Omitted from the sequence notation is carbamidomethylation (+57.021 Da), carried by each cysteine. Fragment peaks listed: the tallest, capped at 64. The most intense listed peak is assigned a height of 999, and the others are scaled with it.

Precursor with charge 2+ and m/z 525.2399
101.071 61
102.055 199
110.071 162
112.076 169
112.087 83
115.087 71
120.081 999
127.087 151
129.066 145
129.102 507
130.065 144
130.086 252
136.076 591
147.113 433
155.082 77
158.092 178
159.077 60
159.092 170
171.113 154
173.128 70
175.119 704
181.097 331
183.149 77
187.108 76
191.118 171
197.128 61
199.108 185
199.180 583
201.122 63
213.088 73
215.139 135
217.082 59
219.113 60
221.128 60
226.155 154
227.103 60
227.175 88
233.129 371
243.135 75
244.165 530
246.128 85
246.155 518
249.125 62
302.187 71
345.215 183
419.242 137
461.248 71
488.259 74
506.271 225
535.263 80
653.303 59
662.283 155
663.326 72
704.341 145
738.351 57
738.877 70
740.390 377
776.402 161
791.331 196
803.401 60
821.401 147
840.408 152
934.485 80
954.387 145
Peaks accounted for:
101.071	immonium Q
112.087	immonium R-17
120.081	immonium F
155.082	a2
158.092	y1-17
175.119	y1
419.242	y3
488.259	y4-18
506.271	y4
653.303	y5
704.341	y6-64
803.401	y7-64
ID: [Gln->pyro-Glu]-QAVDM[Oxidation]SPFR
Confidence: 0.99
Modified residues: cyclisation to pyroglutamate on the N-terminus and oxidation on M5
Monoisotopic mass: 1048.4648 Da
Mass error: +0.4 ppm
Intensity explained: 23%
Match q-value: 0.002
Protein's organism: Phaeodactylum tricornutum
Measured neutral mass: 1048.465 Da
Order taken from the database: Q1-D4, P7-F8

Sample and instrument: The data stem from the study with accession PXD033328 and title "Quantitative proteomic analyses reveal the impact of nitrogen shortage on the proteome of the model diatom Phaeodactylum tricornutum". The sample derives from Phaeodactylum tricornutum. 20 µg protein stacked in NuPAGE gel, in-gel trypsin digestion, tip-based strong cation exchange into 4 fractions, C18 desalting; nanoLC (Reprosil C18, 140 min gradient) on Q Exactive HF, data-dependent MS/MS. Conditions of this sample: strain: Pt1 CCMP2561; material: cells; time: 7 days. The digestion used trypsin. The mass spectrometer used was Q Exactive HF, with HCD as the fragmentation method.